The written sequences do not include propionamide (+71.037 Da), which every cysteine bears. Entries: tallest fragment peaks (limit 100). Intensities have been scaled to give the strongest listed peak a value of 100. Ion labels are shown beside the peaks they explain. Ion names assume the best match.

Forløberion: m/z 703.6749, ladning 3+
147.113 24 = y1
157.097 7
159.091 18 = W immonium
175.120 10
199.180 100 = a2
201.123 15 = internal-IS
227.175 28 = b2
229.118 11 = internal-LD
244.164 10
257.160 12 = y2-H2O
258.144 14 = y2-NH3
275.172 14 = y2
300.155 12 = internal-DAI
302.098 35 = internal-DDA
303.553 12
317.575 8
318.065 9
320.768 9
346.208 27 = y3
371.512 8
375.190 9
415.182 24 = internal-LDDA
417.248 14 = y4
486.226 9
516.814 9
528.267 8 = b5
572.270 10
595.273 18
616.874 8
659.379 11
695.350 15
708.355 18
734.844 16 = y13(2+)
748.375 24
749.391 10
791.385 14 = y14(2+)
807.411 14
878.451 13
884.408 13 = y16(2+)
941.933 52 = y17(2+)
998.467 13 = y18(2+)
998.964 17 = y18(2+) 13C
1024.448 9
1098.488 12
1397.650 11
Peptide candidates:
* LLDDAISGDKSDEWFAAQK (confidence 99%)
Share of listed intensity explained: 64%
Backbone bonds with an ion: 9 of 18
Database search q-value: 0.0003
Source protein: Glyoxalase domain containing 4 (GLOD4, A0ABI0P357)
Location: 311-329
Taxon: Bos taurus
Neutral mass: 2108.003 Da

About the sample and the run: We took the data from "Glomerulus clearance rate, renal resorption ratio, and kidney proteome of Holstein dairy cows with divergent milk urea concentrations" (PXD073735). Material from Bos taurus was analysed. The sample: strain: German Holstein; material: kidney cortex and medulla; medium: total mixed ration, 15% crude protein. Peptides were generated by digestion with trypsin. Source instrument: Q Exactive HF.